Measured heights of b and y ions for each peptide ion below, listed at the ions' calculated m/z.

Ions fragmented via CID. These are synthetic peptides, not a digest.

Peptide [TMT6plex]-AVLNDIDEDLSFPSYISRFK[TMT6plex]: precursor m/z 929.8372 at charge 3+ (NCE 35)
301.207; 113 (b1+) / 376.276; 207 (y1+) / 383.742; 19 (y4++) / 400.276; 226 (b2+) /
440.284; 19 (y5++) / 513.360; 207 (b3+) / 521.816; 19 (y6++) / 523.344; 113 (y2+) /
565.332; 19 (y7++) / 613.858; 565 (y8++) / 627.403; 189 (b4+) / 679.445; 94 (y3+) /
687.393; 264 (y9++) / 730.909; 94 (y10++) / 742.430; 811 (b5+) / 766.477; 132 (y4+) /
787.451; 999 (y11++) / 844.964; 320 (y12++) / 855.514; 490 (b6+) / 879.561; 339 (y5+) /
909.485; 773 (y13++) / 966.999; 151 (y14++) / 970.541; 547 (b7+) / 1023.541; 811 (y15++) /
1042.625; 57 (y6+) / 1081.054; 226 (y16++) / 1099.583; 189 (b8+) / 1129.657; 151 (y7+) /
1133.084; 132 (b18++) / 1138.076; 339 (y17++) / 1194.618; 509 (y18++) / 1206.618; 113 (b19++) /
1214.610; 792 (b9+) / 1226.709; 773 (y8+) / 1244.152; 339 (y19++) / 1327.694; 113 (b10+) /
1373.778; 132 (y9+) / 1414.726; 113 (b11+) / 1460.810; 151 (y10+) / 1561.795; 75 (b12+) /
1573.894; 57 (y11+) / 1688.921; 19 (y12+)

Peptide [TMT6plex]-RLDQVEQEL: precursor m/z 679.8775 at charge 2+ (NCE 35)
371.724; 60 (b4++) / 386.271; 20 (b1+) / 389.203; 50 (y3+) / 421.258; 20 (b5++) /
485.780; 120 (b6++) / 499.355; 20 (b2+) / 518.246; 20 (y4+) / 549.809; 320 (b7++) /
614.382; 999 (b3+) / 617.314; 20 (y5+) / 742.441; 30 (b4+) / 745.373; 30 (y6+) /
841.509; 80 (b5+) / 970.552; 170 (b6+) / 1098.610; 30 (b7+)

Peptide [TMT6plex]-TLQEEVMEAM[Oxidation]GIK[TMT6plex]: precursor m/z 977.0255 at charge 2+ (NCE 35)
376.276; 210 (y1+) / 546.381; 105 (y3+) / 562.306; 210 (y8++) / 572.361; 105 (b3+) /
626.828; 631 (y9++) / 691.349; 999 (y10++) / 701.403; 158 (b4+) / 929.514; 158 (b6+) /
1024.537; 53 (y7+) / 1060.555; 105 (b7+) / 1189.597; 158 (b8+) / 1260.634; 105 (b9+) /
1577.775; 105 (b12+)

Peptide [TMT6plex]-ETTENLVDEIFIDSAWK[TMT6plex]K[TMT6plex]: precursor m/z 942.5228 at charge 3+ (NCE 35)
359.213; 100 (b1+) / 367.270; 20 (y2++) / 376.276; 290 (y1+) / 460.260; 140 (b2+) /
495.829; 50 (y4++) / 539.345; 999 (y5++) / 561.308; 50 (b3+) / 596.858; 100 (y6++) /
653.400; 90 (y7++) / 690.351; 140 (b4+) / 726.934; 210 (y8++) / 733.534; 200 (y2+) /
783.476; 190 (y9++) / 804.394; 220 (b5+) / 847.998; 180 (y10++) / 905.511; 160 (y11++) /
917.478; 230 (b6+) / 919.613; 370 (y3+) / 955.045; 60 (y12++) / 990.650; 100 (y4+) /
1011.587; 70 (y13++) / 1016.546; 230 (b7+) / 1068.609; 130 (y14++) / 1077.682; 200 (y5+) /
1131.573; 250 (b8+) / 1133.130; 220 (y15++) / 1183.654; 50 (y16++) / 1192.709; 260 (y6+) /
1225.646; 300 (b17++) / 1234.178; 110 (y17++) / 1260.616; 250 (b9+) / 1305.793; 140 (y7+) /
1373.700; 140 (b10+) / 1452.861; 140 (y8+) / 1520.768; 70 (b11+) / 1633.852; 30 (b12+) /
1694.988; 20 (y10+) / 1748.879; 210 (b13+) / 1810.015; 20 (y11+) / 1906.948; 20 (b15+) /
1909.083; 10 (y12+)

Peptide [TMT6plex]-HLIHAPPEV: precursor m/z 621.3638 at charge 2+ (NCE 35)
247.129; 10 (y2+) / 344.182; 90 (y3+) / 365.732; 40 (b4++) / 367.229; 30 (b1+) /
401.250; 50 (b5++) / 441.234; 999 (y4+) / 449.777; 40 (b6++) / 480.313; 60 (b2+) /
498.303; 30 (b7++) / 512.271; 140 (y5+) / 562.824; 360 (b8++) / 593.397; 130 (b3+) /
649.330; 40 (y6+) / 730.456; 310 (b4+) / 762.414; 10 (y7+) / 801.493; 989 (b5+) /
898.546; 20 (b6+) / 995.599; 10 (b7+)

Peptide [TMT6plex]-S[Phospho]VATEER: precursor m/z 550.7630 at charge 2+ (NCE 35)
175.119; 210 (y1+) / 267.630; 20 (y4++) / 303.148; 40 (y5++) / 304.162; 999 (y2+) /
352.682; 40 (y6++) / 397.169; 200 (b1+) / 433.204; 160 (y3+) / 496.237; 140 (b2+) /
534.252; 669 (y4+) / 567.274; 200 (b3+) / 605.289; 240 (y5+) / 668.322; 30 (b4+) /
704.357; 270 (y6+) / 797.364; 270 (b5+) / 926.407; 240 (b6+)

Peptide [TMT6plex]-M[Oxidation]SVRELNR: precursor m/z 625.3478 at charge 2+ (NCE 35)
402.246; 315 (y3+) / 531.289; 105 (y4+) / 538.292; 263 (b7++) / 563.306; 999 (b3+) /
719.407; 53 (b4+) / 848.450; 210 (b5+) / 1075.577; 210 (b7+)

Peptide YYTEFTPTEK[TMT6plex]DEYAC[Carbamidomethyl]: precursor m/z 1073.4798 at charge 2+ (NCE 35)
327.134; 10 (b2+) / 413.149; 20 (y3+) / 428.182; 20 (b3+) / 542.192; 20 (y4+) /
557.224; 40 (b4+) / 572.263; 20 (y7++) / 657.218; 20 (y5+) / 671.313; 60 (y9++) /
704.293; 50 (b5+) / 721.837; 30 (y10++) / 745.374; 20 (b10++) / 795.371; 60 (y11++) /
802.888; 50 (b11++) / 805.340; 130 (b6+) / 859.893; 90 (y12++) / 867.409; 40 (b12++) /
902.393; 70 (b7+) / 910.417; 120 (y13++) / 948.941; 130 (b13++) / 984.459; 500 (b14++) /
991.948; 40 (y14++) / 1003.441; 380 (b8+) / 1014.476; 220 (y6+) / 1132.483; 50 (b9+) /
1143.519; 70 (y7+) / 1244.567; 40 (y8+) / 1341.619; 999 (y9+) / 1442.667; 380 (y10+) /
1489.741; 50 (b10+) / 1589.735; 90 (y11+) / 1604.768; 40 (b11+) / 1718.778; 20 (y12+) /
1733.811; 50 (b12+) / 1896.874; 20 (b13+)

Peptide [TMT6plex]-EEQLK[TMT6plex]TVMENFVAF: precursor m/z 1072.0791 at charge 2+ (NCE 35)
359.213; 10 (b1+) / 488.255; 30 (b2+) / 616.314; 30 (b3+) / 643.890; 90 (b7++) /
709.410; 80 (b8++) / 729.398; 40 (b4+) / 764.426; 20 (y11++) / 773.931; 150 (b9++) /
828.455; 20 (y12++) / 830.953; 549 (b10++) / 857.386; 30 (y7+) / 904.487; 999 (b11++) /
954.021; 719 (b12++) / 956.455; 20 (y8+) / 989.540; 569 (b13++) / 1057.502; 10 (y9+) /
1086.656; 30 (b5+) / 1187.704; 30 (b6+) / 1286.772; 50 (b7+) / 1414.760; 20 (y10+) /
1417.812; 30 (b8+) / 1527.844; 10 (y11+) / 1546.855; 20 (b9+) / 1660.898; 20 (b10+)

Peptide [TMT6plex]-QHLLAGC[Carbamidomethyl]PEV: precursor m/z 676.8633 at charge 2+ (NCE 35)
247.129; 10 (y2+) / 344.182; 549 (y3+) / 358.229; 20 (b1+) / 396.750; 40 (b5++) /
425.261; 20 (b6++) / 495.288; 60 (b2+) / 498.253; 10 (y9++) / 504.212; 90 (y4+) /
505.276; 270 (b7++) / 553.803; 30 (b8++) / 561.234; 50 (y5+) / 608.372; 120 (b3+) /
618.324; 999 (b9++) / 632.271; 130 (y6+) / 721.456; 280 (b4+) / 745.355; 60 (y7+) /
792.493; 320 (b5+) / 849.514; 130 (b6+) / 858.439; 30 (y8+) / 1009.545; 739 (b7+)

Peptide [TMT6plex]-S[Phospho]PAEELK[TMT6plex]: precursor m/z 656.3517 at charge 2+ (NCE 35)
376.276; 100 (y1+) / 397.169; 420 (b1+) / 489.360; 130 (y2+) / 565.258; 50 (b3+) /
618.402; 150 (y3+) / 694.301; 90 (b4+) / 747.445; 80 (y4+) / 818.482; 10 (y5+) /
823.344; 80 (b5+) / 915.535; 999 (y6+) / 936.428; 60 (b6+)

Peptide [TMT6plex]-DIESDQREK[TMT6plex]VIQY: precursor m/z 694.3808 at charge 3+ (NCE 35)
345.197; 30 (b1+) / 458.281; 20 (b2+) / 537.275; 10 (b7++) / 582.851; 10 (y7++) /
587.324; 70 (b3+) / 601.796; 10 (b8++) / 646.880; 999 (y8++) / 674.356; 20 (b4+) /
747.909; 80 (y10++) / 789.383; 859 (b5+) / 812.431; 20 (y11++) / 829.959; 20 (b10++) /
868.973; 80 (y12++) / 879.550; 20 (y5+) / 886.501; 20 (b11++) / 917.441; 20 (b6+) /
1008.593; 10 (y6+)

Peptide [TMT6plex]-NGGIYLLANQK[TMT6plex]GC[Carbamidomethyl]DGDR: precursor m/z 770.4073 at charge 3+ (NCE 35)
344.213; 30 (b1+) / 347.167; 230 (y3+) / 401.235; 20 (b2+) / 458.256; 50 (b3+) /
462.194; 10 (y4+) / 518.756; 20 (y7++) / 571.340; 100 (b4+) / 582.785; 10 (y8++) /
622.225; 20 (y5+) / 639.807; 40 (y9++) / 675.325; 40 (y10++) / 679.246; 60 (y6+) /
731.867; 30 (y11++) / 734.403; 230 (b5+) / 788.409; 20 (y12++) / 815.988; 80 (b11++) /
844.498; 30 (b12++) / 847.488; 150 (b6+) / 869.941; 60 (y13++) / 924.514; 40 (b13++) /
926.483; 20 (y14++) / 954.994; 20 (y15++) / 960.572; 80 (b7+) / 982.027; 999 (b14++) /
983.504; 190 (y16++) / 1010.538; 20 (b15++) / 1031.609; 80 (b8+) / 1036.504; 30 (y7+) /
1068.051; 609 (b16++) / 1145.652; 20 (b9+) / 1164.563; 20 (y8+) / 1273.710; 20 (b10+) /
1278.606; 20 (y9+) / 1349.643; 20 (y10+) / 1462.727; 10 (y11+)

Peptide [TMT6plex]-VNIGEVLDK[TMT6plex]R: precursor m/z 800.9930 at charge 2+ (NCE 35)
329.239; 50 (b1+) / 443.282; 100 (b2+) / 523.314; 10 (y7++) / 532.377; 919 (y2+) /
556.366; 50 (b3+) / 613.387; 30 (b4+) / 636.877; 20 (y9++) / 647.404; 30 (y3+) /
713.937; 70 (b9++) / 742.430; 140 (b5+) / 760.488; 50 (y4+) / 841.498; 70 (b6+) /
859.556; 50 (y5+) / 954.582; 40 (b7+) / 988.599; 20 (y6+) / 1045.620; 110 (y7+) /
1069.609; 999 (b8+) / 1158.704; 40 (y8+) / 1272.747; 120 (y9+) / 1426.867; 60 (b9+)